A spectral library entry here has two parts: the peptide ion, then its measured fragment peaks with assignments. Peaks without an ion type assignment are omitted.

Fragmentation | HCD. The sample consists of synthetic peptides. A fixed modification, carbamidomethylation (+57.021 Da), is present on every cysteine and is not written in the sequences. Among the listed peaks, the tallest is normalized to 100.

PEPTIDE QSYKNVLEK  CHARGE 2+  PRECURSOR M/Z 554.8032
129.102	7	y1-H2O
130.087	2	y1-NH3
147.113	6	y1
216.099	1	b2
258.144	2	y2-H2O
276.155	4	y2
389.239	2	y3
447.259	1	y7++
490.774	3	y8++
545.799	70	parent-H2O++
546.293	100	parent-NH3++
602.348	3	y5
703.345	2	b6-NH3
730.448	2	y6
815.445	1	b7-H2O
816.419	2	b7-NH3
833.448	1	b7
893.510	3	y7
944.488	1	b8-H2O
945.476	2	b8-NH3
980.541	1	y8
Assignment confidence: confident, 99%